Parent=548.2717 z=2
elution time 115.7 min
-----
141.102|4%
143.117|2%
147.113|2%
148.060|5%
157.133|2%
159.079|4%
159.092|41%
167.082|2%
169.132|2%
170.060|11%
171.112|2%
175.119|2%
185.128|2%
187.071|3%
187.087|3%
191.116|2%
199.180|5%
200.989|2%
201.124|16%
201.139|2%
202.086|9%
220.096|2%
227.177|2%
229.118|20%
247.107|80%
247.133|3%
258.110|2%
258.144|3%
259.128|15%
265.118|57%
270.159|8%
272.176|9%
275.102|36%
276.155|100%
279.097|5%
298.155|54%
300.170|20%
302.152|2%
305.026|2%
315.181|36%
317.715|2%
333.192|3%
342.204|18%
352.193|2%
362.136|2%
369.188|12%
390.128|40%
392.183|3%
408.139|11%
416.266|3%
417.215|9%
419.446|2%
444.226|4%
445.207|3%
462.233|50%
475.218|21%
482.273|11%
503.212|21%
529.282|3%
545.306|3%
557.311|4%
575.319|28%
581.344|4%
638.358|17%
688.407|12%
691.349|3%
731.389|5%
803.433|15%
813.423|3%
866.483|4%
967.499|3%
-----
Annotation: y1 (148.060), imm. W (159.092), int. LL-28 (199.180), int. DL-28 (201.124), int. LL (227.177), int. DL (229.118), y2-18 (258.144), y2-17 (259.128), a2 (265.118), int. LW-28 (272.176), b2-18 (275.102), y2 (276.155), int. YD (279.097), int. LW (300.170), int. WK (315.181), int. DLL (342.204), b3-18 (390.128), int. YDL (392.183), b3 (408.139), y3-18 (444.226), y3-17 (445.207), y3 (462.233), b4-18 (503.212), y4-18 (557.311), y4 (575.319), y5 (688.407), y6 (803.433)
Match: EYDLLWKE - very strong
Elemental formula: C52H74N10O16
Calculated monoisotopic mass: 1094.5284 Da
Precursor mass error: +0.4 ppm
Bond coverage: 6 of 7
Source protein: 2-succinyl-5-enolpyruvyl-6-hydroxy-3-cyclohexene-1-carboxylate synthase (menD, Q6MHQ6)
Species: Bdellovibrio bacteriovorus
Measured neutral mass: 1094.529 Da

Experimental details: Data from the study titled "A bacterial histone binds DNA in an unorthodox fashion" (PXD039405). Sample details: organism: Bdellovibrio bacteriovorus; material: cells; extract: whole cell extract; method: Q Exactive, HCD, 120 min gradient. Proteolytic enzyme: trypsin. The method of fragmentation was HCD.